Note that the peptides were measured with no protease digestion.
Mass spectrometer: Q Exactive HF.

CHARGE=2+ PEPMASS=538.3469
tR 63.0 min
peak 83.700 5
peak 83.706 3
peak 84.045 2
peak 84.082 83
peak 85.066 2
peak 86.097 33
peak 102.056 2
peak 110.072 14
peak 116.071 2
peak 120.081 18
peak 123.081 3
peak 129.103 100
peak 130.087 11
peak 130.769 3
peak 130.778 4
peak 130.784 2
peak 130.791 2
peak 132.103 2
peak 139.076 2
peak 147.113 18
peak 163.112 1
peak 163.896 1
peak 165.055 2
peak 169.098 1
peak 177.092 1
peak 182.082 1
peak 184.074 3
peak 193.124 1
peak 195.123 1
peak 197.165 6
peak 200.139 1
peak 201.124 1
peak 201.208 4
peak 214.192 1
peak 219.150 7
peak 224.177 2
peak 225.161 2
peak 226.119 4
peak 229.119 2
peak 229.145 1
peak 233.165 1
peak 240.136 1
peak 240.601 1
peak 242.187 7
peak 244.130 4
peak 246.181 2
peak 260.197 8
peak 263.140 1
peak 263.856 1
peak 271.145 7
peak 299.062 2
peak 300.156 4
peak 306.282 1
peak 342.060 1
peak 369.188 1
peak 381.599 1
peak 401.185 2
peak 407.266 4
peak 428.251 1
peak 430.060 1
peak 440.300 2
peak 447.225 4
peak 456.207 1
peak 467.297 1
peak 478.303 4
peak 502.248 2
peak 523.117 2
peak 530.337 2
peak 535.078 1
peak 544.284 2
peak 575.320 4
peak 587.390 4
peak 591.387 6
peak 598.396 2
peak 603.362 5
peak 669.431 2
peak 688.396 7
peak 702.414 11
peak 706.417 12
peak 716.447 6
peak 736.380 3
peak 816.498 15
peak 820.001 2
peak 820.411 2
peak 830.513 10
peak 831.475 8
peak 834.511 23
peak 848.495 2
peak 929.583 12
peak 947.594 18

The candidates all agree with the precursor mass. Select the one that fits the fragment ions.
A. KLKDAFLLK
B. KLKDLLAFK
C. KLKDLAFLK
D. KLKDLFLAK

Answer: C

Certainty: 0.99
Labelled peaks:
y1-18 129.103
imm(K-17) 84.082
imm(L/I) 86.097
y7 834.511
y1 147.113
imm(F) 120.081
y8 947.594
b7 816.498
b8 929.583
y6 706.417
y1-17 130.087
y2 260.197
b2 242.187
y5 591.387
y3 407.266
y4 478.303
int(DLA) 300.156
int(DLAF) 447.225
b2-18 224.177
b5 598.396
b6 669.431
b2-17 225.161
int(KDLA) 428.251
a2 214.192
b4-18 467.297